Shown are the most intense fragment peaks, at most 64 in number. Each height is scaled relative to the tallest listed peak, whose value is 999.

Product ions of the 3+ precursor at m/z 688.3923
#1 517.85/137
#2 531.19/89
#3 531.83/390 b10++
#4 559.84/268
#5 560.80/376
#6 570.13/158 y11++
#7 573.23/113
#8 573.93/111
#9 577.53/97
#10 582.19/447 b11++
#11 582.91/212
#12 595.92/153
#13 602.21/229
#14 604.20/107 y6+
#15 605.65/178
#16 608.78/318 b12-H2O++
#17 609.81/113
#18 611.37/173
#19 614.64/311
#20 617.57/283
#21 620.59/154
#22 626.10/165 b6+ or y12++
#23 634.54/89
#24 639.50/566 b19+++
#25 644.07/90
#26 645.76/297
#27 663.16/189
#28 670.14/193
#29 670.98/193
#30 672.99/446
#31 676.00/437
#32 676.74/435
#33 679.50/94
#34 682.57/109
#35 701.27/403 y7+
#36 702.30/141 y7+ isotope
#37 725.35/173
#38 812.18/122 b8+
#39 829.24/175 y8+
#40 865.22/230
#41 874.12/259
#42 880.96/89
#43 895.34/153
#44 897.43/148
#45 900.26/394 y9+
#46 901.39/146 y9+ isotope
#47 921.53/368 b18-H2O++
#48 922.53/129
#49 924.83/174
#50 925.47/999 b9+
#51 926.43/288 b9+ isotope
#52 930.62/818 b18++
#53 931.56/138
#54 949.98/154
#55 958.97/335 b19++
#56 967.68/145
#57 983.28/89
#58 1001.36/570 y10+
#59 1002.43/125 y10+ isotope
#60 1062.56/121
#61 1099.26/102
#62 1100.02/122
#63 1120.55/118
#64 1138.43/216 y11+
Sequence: AANRVNVSIHTAKPGMVIGK, 99%
Formula: C89H155N29O25S; Precursor error: +3.9 ppm; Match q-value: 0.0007; Neutral mass: 2062.155 Da; Stretches of unproven order: A1-S8, G15-I18

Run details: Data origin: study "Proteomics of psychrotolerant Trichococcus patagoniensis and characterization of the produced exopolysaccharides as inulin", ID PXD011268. Species sampled: Trichococcus patagoniensis. The sample: strain: DSM 18806T; material: cells; treatment: growth at 0 °C; extract: French press lysate, in-gel tryptic digest; fraction: gel slice d. Enzyme used for proteolysis: trypsin. Fragmentation: CID; instrument: LTQ Orbitrap. Low-resolution MS/MS; allow 0.5 m/z on fragment masses.